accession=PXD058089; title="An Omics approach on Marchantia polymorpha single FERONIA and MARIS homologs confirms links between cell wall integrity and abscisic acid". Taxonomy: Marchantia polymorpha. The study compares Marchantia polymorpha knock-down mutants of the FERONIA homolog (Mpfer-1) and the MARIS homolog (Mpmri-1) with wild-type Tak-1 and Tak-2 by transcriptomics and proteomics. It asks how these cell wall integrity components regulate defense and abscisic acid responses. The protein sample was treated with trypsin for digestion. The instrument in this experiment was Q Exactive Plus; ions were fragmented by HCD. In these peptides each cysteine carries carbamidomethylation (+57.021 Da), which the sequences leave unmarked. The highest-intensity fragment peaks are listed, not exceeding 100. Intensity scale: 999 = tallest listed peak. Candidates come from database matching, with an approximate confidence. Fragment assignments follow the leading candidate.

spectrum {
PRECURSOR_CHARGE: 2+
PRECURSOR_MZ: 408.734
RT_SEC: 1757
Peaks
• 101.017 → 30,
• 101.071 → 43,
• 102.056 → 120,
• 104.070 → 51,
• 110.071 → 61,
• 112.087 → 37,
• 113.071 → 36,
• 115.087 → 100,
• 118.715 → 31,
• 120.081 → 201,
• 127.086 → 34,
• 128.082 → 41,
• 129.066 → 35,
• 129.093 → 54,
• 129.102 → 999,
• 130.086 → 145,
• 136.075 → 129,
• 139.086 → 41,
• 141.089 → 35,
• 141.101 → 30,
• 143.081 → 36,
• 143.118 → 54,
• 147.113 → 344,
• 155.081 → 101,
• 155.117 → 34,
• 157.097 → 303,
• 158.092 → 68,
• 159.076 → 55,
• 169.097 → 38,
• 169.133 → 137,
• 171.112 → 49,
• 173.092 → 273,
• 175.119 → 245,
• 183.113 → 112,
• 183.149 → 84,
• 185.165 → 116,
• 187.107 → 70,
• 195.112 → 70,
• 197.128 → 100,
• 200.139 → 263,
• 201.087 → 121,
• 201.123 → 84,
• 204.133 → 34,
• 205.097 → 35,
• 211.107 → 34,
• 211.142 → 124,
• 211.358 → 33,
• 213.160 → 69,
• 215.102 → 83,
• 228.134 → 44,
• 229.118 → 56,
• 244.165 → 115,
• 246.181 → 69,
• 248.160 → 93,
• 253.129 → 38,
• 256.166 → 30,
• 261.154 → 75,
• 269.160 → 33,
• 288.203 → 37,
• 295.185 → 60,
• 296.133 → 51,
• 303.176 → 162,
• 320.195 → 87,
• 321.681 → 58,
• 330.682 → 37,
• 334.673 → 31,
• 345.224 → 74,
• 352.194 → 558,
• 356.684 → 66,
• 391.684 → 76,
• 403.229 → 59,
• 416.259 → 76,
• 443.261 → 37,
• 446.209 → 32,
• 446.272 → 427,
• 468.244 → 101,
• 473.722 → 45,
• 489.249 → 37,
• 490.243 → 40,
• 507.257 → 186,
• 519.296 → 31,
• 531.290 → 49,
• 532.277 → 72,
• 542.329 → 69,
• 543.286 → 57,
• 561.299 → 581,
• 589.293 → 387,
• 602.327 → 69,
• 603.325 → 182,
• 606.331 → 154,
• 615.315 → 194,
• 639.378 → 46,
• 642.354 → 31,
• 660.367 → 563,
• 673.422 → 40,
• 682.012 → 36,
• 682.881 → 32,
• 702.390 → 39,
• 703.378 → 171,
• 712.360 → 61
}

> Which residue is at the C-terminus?
The residue is arginine (R).

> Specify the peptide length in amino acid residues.
8 amino acid residues.

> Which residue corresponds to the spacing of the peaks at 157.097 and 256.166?
Between the peaks lies a gap of 99.069, matching valine (V), for which the residue mass is 99.068.

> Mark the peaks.
175.119	y1
345.224	y3
446.272	y4
561.299	y5
660.367	y6
157.097	b2
256.166	b3
158.092	y1-17
321.681	y6-18^2+
139.086	b2-18
129.102	a2
112.087	imm(R-17)

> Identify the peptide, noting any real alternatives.
GVVDTAVR
Certainty: high